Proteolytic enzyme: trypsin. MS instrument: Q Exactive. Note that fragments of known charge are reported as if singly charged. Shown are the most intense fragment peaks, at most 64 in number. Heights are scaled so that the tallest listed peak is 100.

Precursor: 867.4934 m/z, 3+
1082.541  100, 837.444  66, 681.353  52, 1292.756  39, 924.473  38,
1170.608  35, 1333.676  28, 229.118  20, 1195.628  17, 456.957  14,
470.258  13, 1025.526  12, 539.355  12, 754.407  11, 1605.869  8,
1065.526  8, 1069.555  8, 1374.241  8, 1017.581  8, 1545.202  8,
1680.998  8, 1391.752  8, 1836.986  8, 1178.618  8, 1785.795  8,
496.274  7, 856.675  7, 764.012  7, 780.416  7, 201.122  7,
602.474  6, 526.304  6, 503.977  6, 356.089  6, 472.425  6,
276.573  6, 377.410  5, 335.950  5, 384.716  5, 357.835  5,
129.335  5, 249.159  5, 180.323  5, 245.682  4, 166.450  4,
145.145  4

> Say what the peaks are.
y4 496.27 | y6 681.35 | y7 780.42 | y8 837.44 | y9 924.47 | y10 1025.53 | y11 1082.54 | y12 1195.63 | y16 1605.87 | b2 229.12 | b5 470.26 | b8 754.41 | b13 1292.76 | y11-NH3 1065.53 | a2 201.12

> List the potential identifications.
DLIGAVNAIKPTVLIGTSGVGQTFTK (99%)

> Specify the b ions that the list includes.
b2, b5, b8 and b13.

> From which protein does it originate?
NADP-dependent malic enzyme 2 (NADP-ME2, Q9LYG3), residues 399 to 424.

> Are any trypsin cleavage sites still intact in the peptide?
No site was missed.

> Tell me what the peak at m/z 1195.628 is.
m/z 1195.628 corresponds to y12, i.e. the last 12 residues (IGTSGVGQTFTK), charge 1+.